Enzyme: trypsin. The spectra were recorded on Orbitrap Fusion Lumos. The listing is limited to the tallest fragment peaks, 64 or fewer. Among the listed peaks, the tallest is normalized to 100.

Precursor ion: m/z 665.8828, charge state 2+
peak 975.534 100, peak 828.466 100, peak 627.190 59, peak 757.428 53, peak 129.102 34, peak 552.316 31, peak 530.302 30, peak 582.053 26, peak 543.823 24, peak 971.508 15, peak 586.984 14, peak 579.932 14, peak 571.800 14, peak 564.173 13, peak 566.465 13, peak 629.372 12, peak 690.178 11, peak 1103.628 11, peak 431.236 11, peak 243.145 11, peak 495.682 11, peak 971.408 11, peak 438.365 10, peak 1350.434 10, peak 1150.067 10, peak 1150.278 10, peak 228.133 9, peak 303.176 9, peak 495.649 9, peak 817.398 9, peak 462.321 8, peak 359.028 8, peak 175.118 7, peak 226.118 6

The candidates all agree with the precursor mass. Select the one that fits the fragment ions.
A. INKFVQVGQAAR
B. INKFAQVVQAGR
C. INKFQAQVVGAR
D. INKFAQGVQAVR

Option: B; peptide: INKFAQVVQAGR. Matched b and y ions by option: 6 for A, 11 for B, 8 for C and 8 for D.

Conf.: firm, 99%
What each peak is: 175.118 y_1 | 228.133 b_2 | 243.145 int. NK | 303.176 y_3 | 431.236 y_4 | 530.302 y_5 | 552.316 y_10++ | 629.372 y_6 | 757.428 y_7 | 828.466 y_8 | 975.534 y_9 | 1103.628 y_10